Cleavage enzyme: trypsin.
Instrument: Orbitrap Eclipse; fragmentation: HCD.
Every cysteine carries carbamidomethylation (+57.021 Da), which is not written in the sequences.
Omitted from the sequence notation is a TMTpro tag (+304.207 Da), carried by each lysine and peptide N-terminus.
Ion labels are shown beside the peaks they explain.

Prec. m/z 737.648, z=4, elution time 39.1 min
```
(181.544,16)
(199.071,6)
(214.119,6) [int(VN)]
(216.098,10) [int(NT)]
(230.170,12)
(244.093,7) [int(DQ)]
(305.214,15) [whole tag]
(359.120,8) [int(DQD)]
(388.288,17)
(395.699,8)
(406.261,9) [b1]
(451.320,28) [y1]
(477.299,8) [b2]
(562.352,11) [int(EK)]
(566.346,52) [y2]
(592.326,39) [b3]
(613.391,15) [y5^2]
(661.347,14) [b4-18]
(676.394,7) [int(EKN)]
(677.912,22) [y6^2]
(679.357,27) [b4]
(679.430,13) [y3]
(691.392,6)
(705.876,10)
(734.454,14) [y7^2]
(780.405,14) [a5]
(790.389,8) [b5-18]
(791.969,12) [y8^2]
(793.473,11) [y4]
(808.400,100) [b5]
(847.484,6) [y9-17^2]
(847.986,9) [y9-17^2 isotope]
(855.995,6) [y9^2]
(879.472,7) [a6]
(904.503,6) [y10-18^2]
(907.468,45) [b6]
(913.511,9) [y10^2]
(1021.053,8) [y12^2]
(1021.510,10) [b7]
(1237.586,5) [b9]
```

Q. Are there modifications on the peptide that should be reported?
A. No, nothing to report.

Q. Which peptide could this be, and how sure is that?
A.
#1 TADSEVNTDQDIEKNLDK [99%]

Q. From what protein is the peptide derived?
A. RING finger protein 214 (Rnf214, Q8BFU3), residues 211 to 228.

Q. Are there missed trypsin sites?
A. Cleavage did not occur after K14; the total is 1.

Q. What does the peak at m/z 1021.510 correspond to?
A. Ion b7 is the peak at m/z 1021.510: the first 7 residues (TADSEVN), charge 1+.

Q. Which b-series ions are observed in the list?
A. b1, b2, b3, b4, b5, b6, b7 and b9.